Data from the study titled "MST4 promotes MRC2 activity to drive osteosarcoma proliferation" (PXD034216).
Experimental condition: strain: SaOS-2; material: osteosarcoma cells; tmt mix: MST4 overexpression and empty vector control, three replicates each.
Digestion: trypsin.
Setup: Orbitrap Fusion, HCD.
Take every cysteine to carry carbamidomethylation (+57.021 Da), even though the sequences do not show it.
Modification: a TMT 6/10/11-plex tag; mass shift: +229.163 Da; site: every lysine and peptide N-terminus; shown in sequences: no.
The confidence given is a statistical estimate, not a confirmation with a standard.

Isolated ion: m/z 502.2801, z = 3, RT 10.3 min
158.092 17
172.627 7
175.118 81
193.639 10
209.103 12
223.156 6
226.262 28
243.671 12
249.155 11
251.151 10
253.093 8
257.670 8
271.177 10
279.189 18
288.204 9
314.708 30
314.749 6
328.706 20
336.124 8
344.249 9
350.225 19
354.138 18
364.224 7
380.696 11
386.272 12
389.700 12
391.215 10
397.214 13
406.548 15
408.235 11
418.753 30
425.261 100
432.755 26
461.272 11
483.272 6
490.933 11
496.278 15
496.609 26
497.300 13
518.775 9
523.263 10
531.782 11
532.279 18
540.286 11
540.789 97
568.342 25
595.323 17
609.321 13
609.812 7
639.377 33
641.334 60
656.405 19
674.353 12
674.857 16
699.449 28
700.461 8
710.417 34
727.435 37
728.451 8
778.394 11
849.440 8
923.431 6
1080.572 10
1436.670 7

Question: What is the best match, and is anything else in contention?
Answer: RQAAAHTDHLR
Confidence: 99%

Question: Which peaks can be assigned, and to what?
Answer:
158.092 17 y(1)-17
172.627 7 n/a
175.118 81 y(1)
193.639 10 b(1)^2
209.103 12 internal AH
223.156 6 internal HL-28
226.262 28 n/a
243.671 12 n/a
249.155 11 b(2)-17^2
251.151 10 internal HL
253.093 8 internal DH
257.670 8 b(2)^2
271.177 10 y(2)-17
279.189 18 n/a
288.204 9 y(2)
314.708 30 n/a
314.749 6 n/a
328.706 20 b(4)^2
336.124 8 n/a
344.249 9 n/a
350.225 19 n/a
354.138 18 internal HTD
364.224 7 b(5)^2
380.696 11 y(6)-18^2
386.272 12 b(1)
389.700 12 y(6)^2
391.215 10 n/a
397.214 13 n/a
406.548 15 n/a
408.235 11 y(3)-17
418.753 30 n/a
425.261 100 y(3)
432.755 26 b(6)^2
461.272 11 n/a
483.272 6 b(7)^2
490.933 11 n/a
496.278 15 precursor-18^3
496.609 26 precursor-17^3
497.300 13 b(2)-17
518.775 9 n/a
523.263 10 y(4)-17
531.782 11 b(8)-18^2
532.279 18 b(8)-17^2
540.286 11 y(4)
540.789 97 b(8)^2
568.342 25 b(3)-17
595.323 17 n/a
609.321 13 b(9)^2
609.812 7 n/a
639.377 33 b(4)-17
641.334 60 y(5)
656.405 19 b(4)
674.353 12 n/a
674.857 16 n/a
699.449 28 a(5)
700.461 8 n/a
710.417 34 b(5)-17
727.435 37 b(5)
728.451 8 n/a
778.394 11 y(6)
849.440 8 y(7)
923.431 6 n/a
1080.572 10 b(8)
1436.670 7 n/a

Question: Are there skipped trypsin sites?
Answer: 1 found, after R1.